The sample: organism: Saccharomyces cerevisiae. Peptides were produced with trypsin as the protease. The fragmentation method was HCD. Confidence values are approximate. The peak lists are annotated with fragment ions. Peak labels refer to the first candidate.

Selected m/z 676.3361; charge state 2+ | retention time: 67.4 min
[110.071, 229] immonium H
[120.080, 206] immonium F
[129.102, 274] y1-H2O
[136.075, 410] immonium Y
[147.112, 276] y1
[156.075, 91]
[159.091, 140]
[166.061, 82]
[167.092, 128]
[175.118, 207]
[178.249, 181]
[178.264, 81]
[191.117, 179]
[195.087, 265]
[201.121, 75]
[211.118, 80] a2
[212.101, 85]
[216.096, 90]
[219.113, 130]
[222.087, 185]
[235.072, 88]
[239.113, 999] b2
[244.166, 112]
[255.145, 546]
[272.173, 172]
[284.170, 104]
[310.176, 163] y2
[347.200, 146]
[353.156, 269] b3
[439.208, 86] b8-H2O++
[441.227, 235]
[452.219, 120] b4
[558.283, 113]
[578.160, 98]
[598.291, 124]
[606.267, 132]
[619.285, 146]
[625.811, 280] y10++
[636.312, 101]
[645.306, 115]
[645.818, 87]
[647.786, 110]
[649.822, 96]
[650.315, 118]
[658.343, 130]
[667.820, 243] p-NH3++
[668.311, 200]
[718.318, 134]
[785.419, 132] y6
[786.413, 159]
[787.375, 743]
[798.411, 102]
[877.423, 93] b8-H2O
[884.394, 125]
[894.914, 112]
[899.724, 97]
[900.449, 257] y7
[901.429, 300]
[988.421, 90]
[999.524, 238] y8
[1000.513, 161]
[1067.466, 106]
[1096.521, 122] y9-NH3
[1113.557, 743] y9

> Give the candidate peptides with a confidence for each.
THNVDVQTFYK
Match confidence: very high